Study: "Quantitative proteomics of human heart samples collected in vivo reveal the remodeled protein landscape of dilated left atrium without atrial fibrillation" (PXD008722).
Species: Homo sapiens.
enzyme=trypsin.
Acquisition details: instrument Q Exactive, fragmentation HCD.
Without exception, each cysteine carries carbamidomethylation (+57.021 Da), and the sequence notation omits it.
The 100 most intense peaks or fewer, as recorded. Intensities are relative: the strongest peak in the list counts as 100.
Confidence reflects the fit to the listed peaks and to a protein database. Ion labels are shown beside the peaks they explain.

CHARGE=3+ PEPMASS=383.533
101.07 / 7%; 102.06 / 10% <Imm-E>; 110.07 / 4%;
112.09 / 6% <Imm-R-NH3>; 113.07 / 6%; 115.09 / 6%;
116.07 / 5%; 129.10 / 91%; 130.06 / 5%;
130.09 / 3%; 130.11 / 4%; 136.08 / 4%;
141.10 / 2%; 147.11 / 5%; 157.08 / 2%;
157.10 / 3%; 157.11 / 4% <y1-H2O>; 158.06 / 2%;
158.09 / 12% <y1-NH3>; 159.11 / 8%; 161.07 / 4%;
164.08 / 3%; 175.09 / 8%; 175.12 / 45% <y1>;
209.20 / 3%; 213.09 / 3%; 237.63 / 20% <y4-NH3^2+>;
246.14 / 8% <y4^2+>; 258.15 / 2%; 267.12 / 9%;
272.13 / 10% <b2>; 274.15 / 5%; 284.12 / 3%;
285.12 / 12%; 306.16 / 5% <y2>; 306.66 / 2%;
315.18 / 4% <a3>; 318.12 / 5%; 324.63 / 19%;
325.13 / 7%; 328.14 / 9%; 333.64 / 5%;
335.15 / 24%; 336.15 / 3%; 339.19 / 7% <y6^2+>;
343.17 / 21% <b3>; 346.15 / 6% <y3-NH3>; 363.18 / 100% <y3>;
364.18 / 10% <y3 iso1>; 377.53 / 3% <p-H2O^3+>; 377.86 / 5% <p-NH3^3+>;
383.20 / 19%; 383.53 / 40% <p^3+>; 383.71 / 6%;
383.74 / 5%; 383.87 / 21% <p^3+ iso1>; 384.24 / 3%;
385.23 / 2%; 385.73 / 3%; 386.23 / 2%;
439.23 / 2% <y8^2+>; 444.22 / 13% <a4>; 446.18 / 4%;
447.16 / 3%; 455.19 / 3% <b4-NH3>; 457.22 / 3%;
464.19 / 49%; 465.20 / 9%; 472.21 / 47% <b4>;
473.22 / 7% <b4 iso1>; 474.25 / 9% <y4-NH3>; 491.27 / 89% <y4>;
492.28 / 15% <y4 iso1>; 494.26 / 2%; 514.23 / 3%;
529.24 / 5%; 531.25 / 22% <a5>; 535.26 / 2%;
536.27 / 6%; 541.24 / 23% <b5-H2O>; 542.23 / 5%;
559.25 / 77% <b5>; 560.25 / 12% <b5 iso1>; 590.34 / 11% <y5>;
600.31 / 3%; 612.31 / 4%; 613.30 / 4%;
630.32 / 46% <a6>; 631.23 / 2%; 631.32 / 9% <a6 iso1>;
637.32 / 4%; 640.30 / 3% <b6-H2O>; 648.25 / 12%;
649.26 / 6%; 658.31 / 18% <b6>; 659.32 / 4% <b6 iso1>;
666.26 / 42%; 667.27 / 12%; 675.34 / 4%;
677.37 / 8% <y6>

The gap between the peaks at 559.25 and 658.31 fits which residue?
The spacing of 99.06 matches valine (V), whose residue mass is 99.07.

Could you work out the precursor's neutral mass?
M = (m/z − 1.00728) × 3 = 1147.577 Da.

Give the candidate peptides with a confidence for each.
RN(deam)AESVKGMR
ID confidence: 99%

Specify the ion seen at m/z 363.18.
m/z 363.18 is due to y3, that is, the last 3 residues (GMR), charge 1+.

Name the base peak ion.
The annotation at m/z 363.18 is y3, which stands for the last 3 residues (GMR), charge 1+.

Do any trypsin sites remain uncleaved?
After R1 and K7; 2 in total.

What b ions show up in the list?
b2, b3, b4, b5 and b6.